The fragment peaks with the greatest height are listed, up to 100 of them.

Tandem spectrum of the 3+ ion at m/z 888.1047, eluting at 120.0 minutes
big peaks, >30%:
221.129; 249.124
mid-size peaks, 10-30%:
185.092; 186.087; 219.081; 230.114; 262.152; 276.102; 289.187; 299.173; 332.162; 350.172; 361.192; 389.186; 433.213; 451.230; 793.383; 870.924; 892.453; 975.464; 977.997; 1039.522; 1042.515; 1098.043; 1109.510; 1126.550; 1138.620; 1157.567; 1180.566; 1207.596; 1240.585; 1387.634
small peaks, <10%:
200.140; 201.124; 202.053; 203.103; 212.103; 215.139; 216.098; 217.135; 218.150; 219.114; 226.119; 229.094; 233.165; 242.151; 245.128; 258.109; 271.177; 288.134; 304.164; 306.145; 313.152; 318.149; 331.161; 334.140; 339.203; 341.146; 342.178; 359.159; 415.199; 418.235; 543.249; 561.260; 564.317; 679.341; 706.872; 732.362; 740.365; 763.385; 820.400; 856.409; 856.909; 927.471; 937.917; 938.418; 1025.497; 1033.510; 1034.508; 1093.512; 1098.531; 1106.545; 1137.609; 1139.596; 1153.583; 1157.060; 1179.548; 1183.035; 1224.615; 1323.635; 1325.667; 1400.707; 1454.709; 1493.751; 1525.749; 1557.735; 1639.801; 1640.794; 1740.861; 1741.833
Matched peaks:
200.140,y2-H2O
201.124,y2-NH3
218.150,y2
221.129,a2
249.124,b2
271.177,y3-H2O
289.187,y3
313.152,int(TTQ-H2O)
331.161,int(TTQ)
332.162,b3-H2O
341.146,int(TQE-H2O)
350.172,b3
359.159,int(TQE)
418.235,y4
433.213,b4-H2O
561.260,b5-H2O
763.385,y13²⁺
820.400,y14²⁺
870.924,y15²⁺
927.471,y16²⁺
977.997,y17²⁺
1025.497,y8
1033.510,y18-H2O²⁺
1042.515,y18²⁺
1098.043,y19-NH3²⁺
1106.545,y19²⁺
1153.583,y9
1157.060,y20²⁺
1157.567,y20²⁺ iso1
1207.596,y21²⁺
1224.615,y10
1325.667,y11
1454.709,y12
1525.749,y13
1639.801,y14
1640.794,y14 iso1
1740.861,y15
Likeliest peptide: TFTTQETITNAETAKEW[Dioxidation]FLEAAK
Reliability: 85%
PTMs: dioxidation on W17; Formula: C118H180N28O42; Monoisotopic mass: 2661.2810 Da; Error: +4.2 ppm; Bond coverage: 17 of 22; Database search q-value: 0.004; Neutral mass: 2661.292 Da; Order taken from the database: T1-F2, E16-L19, A22-K23

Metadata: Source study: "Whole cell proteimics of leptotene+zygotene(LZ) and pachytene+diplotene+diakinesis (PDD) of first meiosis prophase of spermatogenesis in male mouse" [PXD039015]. The analysed material came from Mus musculus. Proteolysis was carried out with trypsin. Instrument: Q Exactive Plus (fragmentation by HCD).